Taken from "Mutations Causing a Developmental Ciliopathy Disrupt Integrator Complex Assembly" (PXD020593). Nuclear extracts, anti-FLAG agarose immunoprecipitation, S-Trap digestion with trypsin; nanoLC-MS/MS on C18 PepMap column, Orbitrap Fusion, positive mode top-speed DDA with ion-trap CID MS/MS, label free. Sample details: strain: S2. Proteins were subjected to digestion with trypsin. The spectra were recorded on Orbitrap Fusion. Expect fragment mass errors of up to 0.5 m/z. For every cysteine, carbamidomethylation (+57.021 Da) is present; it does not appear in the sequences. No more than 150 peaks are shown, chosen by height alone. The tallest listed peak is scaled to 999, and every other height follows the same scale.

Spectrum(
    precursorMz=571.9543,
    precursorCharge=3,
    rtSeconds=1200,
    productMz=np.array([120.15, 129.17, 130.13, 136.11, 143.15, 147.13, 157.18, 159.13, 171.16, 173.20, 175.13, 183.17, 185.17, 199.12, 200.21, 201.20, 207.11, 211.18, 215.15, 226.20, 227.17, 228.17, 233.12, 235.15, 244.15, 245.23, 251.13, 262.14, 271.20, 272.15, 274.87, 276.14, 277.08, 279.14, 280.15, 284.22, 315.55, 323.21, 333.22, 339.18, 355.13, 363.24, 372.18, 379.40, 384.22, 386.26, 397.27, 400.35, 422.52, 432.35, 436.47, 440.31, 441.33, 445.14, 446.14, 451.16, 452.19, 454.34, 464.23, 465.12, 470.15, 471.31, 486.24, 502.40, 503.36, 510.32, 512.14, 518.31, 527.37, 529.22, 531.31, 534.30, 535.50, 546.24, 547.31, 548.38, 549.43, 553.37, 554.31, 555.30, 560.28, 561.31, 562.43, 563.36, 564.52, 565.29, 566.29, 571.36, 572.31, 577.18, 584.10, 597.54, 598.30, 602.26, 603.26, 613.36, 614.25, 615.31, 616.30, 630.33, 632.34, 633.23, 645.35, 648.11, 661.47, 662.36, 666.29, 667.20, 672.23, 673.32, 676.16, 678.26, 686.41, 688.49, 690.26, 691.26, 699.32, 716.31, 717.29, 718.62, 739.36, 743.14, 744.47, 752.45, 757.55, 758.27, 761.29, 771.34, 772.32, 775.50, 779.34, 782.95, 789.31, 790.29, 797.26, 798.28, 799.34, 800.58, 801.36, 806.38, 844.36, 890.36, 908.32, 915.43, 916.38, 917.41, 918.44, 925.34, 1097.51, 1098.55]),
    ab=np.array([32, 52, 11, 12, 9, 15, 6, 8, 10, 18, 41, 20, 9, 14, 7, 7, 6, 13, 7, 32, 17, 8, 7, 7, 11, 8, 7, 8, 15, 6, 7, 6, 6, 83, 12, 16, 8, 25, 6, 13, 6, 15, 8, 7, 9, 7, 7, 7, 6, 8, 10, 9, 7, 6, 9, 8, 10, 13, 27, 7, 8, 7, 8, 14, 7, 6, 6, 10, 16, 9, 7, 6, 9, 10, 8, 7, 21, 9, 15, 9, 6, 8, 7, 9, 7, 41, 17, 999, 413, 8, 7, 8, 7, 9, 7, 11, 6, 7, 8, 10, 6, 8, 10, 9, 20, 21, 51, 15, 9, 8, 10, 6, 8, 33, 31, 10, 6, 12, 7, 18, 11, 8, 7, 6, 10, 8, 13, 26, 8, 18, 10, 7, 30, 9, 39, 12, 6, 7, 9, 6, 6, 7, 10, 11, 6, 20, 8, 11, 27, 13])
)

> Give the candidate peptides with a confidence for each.
KFEIDGVQMTTTTSR (prob. 99%)

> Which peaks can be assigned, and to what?
y1 175.13, y2 262.14, y3 363.24, y4 464.23, y5 565.29, y6 666.29, y7 797.26, y8 925.34, b2 276.14, b4 518.31, b5 633.23, b6 690.26, b7 789.31, b8 917.41, y4-H2O 446.14, b5-H2O 615.31, b7-H2O 771.34, F immonium 120.15, y4 iso1 465.12, y5 iso1 566.29, y6 iso1 667.20, b6 iso1 691.26, b7-H2O iso1 772.32, b7 iso1 790.29, y7 iso1 798.28, b8 iso1 918.44

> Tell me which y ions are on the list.
y1, y2, y3, y4, y5, y6, y7 and y8.

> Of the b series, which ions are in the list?
b2, b4, b5, b6, b7 and b8.

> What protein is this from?
Sterile20-like kinase, isoform B (Slik, Q9W179, Drosophila melanogaster), residues 901 to 915; it is shared, with other genes numbering 1.

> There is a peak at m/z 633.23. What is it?
What appears at m/z 633.23 is b5, namely the first 5 residues (KFEID), charge 1+.